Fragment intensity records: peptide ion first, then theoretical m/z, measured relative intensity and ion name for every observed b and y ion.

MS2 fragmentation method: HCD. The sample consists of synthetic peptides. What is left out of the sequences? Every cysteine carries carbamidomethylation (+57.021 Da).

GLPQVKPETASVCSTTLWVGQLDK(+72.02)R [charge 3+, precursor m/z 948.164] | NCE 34
(171.113,574)[b2] (175.119,6552)[y1] (375.235,7616)[y2] (490.262,1330)[y3] (495.293,1804)[b5] (603.346,1119)[y4] (731.405,1116)[y5] (788.426,9999)[y6] (887.495,5810)[y7] (1073.574,8866)[y8]
(1108.600,1301)[b11] (1186.658,2932)[y9] (1207.668,1650)[b12] (1287.706,1153)[y10]

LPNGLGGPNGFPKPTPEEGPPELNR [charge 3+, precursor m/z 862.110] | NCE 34
(175.119,7782)[y1] (211.144,2561)[b2] (325.187,1523)[b3] (382.208,1814)[b4] (402.246,1240)[y3] (569.280,4001)[y10^2] (668.331,1139)[y12^2] (725.394,2812)[y6] (780.904,3691)[y14^2] (782.416,3833)[y7]
(911.458,3730)[y8] (988.497,2372)[y18^2] (1017.008,1589)[y19^2] (1024.521,1073)[b11] (1045.519,4892)[y20^2] (1102.061,1521)[y21^2] (1130.572,1163)[y22^2] (1137.553,6230)[y10] (1187.593,1337)[y23^2] (1238.601,1555)[y11]
(1335.654,9999)[y12] (1560.802,3977)[y14]

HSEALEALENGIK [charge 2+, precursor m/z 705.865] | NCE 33
(147.113,9867)[y1] (225.098,1155)[b2] (260.197,617)[y2] (317.218,9999)[y3] (354.141,678)[b3] (851.426,2771)[b8] (980.468,3237)[b9] (1094.511,636)[b10]

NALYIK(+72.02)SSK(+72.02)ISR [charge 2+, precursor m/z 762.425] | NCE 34
(175.119,1031)[y1] (186.087,3564)[b2] (262.151,992)[y2] (299.171,7690)[b3] (375.235,736)[y3] (462.235,1673)[b4] (475.269,148)[y7^2] (531.811,431)[y8^2] (575.311,208)[b9^2] (575.319,208)[b5]
(575.351,486)[y4] (613.343,108)[y9^2] (662.383,1817)[y5] (749.415,6601)[y6] (949.531,9691)[y7] (1062.615,8461)[y8] (1225.679,9999)[y9] (1338.763,1721)[y10]

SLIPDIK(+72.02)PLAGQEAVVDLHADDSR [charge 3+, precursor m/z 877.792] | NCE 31
(175.119,1756)[y1] (201.123,6581)[b2] (262.151,6674)[y2] (314.207,626)[b3] (350.654,279)[y6^2] (377.178,627)[y3] (407.196,651)[y7^2] (411.260,176)[b4] (464.710,352)[y8^2] (492.205,224)[y4]
(514.244,356)[y9^2] (526.287,6801)[b5] (563.242,1948)[y5] (599.297,879)[y11^2] (639.371,380)[b6] (700.301,2232)[y6] (727.847,149)[y13^2] (756.358,834)[y14^2] (791.876,100)[y15^2] (813.385,2685)[y7]
(839.487,768)[b7] (848.418,1449)[y16^2] (896.945,9999)[y17^2] (909.996,270)[b17^2] (928.412,2505)[y8] (966.538,646)[b18^2] (997.003,1179)[y18^2] (1027.480,2384)[y9] (1126.549,236)[y10] (1159.585,564)[y21^2]
(1197.586,1001)[y11] (1326.628,307)[y12] (1505.821,322)[b14] (1511.708,741)[y14] (1582.746,202)[y15] (1792.882,1771)[y17]

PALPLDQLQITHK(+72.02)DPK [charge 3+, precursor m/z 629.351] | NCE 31
(147.113,1822)[y1] (169.097,9106)[b2] (180.100,69)[y3^2] (244.166,9999)[y2] (282.181,2142)[b3] (359.193,459)[y3] (379.234,56)[b4] (455.753,270)[y7^2] (492.318,46)[b5] (559.309,331)[y4]
(607.345,392)[b6] (640.354,123)[y10^2] (696.367,334)[y5] (697.867,71)[y11^2] (735.404,394)[b7] (754.409,265)[y12^2] (797.415,1056)[y6] (802.936,2088)[y13^2] (821.944,267)[b14^2] (848.488,40)[b8]
(859.478,499)[y14^2] (870.470,602)[b15^2] (894.996,125)[y15^2] (910.499,298)[y7] (976.546,189)[b9] (1038.558,283)[y8] (1151.642,220)[y9] (1279.700,133)[y10] (1394.727,197)[y11] (1604.864,87)[y13]

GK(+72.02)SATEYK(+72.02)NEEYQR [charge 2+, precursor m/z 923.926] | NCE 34
(175.119,7055)[y1] (258.145,9247)[b2] (345.177,4287)[b3] (466.241,2433)[y3] (595.283,3039)[y4] (724.326,3071)[y5] (838.369,5522)[y6] (1038.485,7240)[y7] (1201.548,9999)[y8] (1330.591,5639)[y9]
(1431.639,5151)[y10] (1502.676,3217)[y11] (1589.708,5790)[y12]

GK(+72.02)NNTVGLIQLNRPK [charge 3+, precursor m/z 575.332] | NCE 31
(147.113,4172)[y1] (244.166,4389)[y2] (257.658,18)[y4^2] (258.145,9999)[b2] (294.143,529)[b5^2] (343.677,145)[b6^2] (372.188,2409)[b3] (378.230,1244)[y6^2] (400.267,1761)[y3] (428.730,159)[b8^2]
(434.772,1734)[y7^2] (486.231,1809)[b4] (514.310,3427)[y4] (519.825,2790)[y9^2] (569.359,2932)[y10^2] (587.278,419)[b5] (619.883,2771)[y11^2] (627.394,4597)[y5] (676.904,2558)[y12^2] (686.347,742)[b6]
(733.926,9594)[y13^2] (740.915,183)[b13^2] (743.368,608)[b7] (755.452,7787)[y6] (856.452,390)[b8] (868.536,4194)[y7] (981.620,1167)[y8] (1038.642,6249)[y9] (1097.595,40)[b10] (1137.710,1678)[y10]
(1238.758,597)[y11]

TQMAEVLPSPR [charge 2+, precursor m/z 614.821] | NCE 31
(175.119,2359)[y1] (230.114,9999)[b2] (272.172,1001)[y2] (285.174,47)[y5^2] (359.204,541)[y3] (361.154,2314)[b3] (399.229,54)[y7^2] (432.191,443)[b4] (456.257,5405)[y4] (561.234,211)[b5]
(569.341,2898)[y5] (660.302,343)[b6] (668.409,2612)[y6] (773.386,303)[b7] (797.452,2856)[y7] (868.489,5634)[y8] (870.439,268)[b8] (999.529,7865)[y9] (1054.524,26)[b10] (1127.588,23)[y10]

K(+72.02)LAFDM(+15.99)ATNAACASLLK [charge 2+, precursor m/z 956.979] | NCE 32
(147.113,4592)[y1] (260.197,879)[y2] (314.207,4968)[b2] (373.281,201)[y3] (385.245,9999)[b3] (460.313,1383)[y4] (524.776,291)[y10^2] (531.350,77)[y5] (532.313,967)[b4] (576.274,946)[b10^2]
(611.792,380)[b11^2] (647.340,988)[b5] (764.860,1113)[y14^2] (800.379,324)[y15^2] (833.455,429)[y8] (856.921,1255)[y16^2] (947.498,361)[y9] (966.460,274)[b8] (1119.583,187)[y11] (1151.540,104)[b10]
(1381.645,224)[y13]